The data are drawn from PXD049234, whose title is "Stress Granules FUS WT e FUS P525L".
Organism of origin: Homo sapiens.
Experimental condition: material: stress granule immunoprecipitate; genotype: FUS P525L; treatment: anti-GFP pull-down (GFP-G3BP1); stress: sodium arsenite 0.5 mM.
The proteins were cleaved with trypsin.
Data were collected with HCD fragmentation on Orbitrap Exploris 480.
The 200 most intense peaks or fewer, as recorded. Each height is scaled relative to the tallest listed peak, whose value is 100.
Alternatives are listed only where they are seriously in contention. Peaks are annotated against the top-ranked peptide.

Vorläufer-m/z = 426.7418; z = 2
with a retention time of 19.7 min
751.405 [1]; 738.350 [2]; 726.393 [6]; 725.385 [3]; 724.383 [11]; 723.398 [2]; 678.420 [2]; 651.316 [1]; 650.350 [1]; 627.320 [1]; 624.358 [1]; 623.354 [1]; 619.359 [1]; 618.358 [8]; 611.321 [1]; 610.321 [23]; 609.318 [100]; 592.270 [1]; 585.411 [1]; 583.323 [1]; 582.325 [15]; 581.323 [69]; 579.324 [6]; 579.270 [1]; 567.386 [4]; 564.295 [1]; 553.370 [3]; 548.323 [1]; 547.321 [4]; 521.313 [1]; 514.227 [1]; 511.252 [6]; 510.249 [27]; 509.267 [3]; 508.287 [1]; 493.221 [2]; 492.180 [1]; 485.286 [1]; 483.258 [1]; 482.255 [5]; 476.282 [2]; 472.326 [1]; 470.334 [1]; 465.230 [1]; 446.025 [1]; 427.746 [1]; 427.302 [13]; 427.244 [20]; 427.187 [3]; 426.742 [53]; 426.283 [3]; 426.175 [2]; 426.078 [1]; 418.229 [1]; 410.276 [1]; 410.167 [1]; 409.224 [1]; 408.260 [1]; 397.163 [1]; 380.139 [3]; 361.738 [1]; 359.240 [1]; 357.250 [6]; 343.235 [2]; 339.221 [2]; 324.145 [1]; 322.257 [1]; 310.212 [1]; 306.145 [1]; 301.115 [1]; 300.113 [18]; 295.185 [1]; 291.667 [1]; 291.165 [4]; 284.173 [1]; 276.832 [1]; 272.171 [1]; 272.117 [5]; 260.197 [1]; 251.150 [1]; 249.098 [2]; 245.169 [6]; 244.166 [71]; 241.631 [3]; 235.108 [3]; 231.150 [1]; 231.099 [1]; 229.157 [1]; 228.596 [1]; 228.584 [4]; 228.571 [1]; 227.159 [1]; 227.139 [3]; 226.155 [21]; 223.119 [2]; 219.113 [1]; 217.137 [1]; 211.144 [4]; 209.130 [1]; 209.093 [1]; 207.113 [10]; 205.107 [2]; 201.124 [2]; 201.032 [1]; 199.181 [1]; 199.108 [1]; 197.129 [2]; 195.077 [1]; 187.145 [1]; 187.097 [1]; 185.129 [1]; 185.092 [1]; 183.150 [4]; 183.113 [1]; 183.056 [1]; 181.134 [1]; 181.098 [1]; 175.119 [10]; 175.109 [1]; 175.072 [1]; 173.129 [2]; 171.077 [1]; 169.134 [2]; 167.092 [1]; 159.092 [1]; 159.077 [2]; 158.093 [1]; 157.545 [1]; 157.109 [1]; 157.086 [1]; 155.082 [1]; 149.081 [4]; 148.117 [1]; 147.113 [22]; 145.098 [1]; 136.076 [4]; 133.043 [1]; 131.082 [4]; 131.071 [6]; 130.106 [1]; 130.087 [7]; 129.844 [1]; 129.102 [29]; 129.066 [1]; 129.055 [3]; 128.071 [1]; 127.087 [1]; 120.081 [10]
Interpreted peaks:
147.11 y1 +K
244.17 y2 +P
343.24 y3 +V
553.37 y5 +PL
300.11 b2 +C(+39.99)R
397.16 b3 +P
510.25 b4 +L
609.32 b5 +V
129.10 y1-H2O
130.09 y1-NH3
226.16 y2-H2O
227.14 y2-NH3
380.14 b3-NH3
493.22 b4-NH3
272.12 a2
482.26 a4
581.32 a5
418.23 p-NH3^2
426.74 p^2
169.13 int(VP-CO)
183.15 int(PL-CO)
197.13 int(VP)
211.14 int(PL)
310.21 int(PLV)
130.11 y1-H2O 13C
148.12 y1 13C
227.16 y2-H2O 13C
245.17 y2 13C
301.12 b2 13C
427.24 p^2 13C
427.75 p^2 13C2
483.26 a4 13C
511.25 b4 13C
582.33 a5 13C
583.32 a5 13C2
610.32 b5 13C
611.32 b5 13C2
Likeliest peptide: C(+39.99)RPLVPK
Match probability: 0.75
Neutral mass: 851.469 Da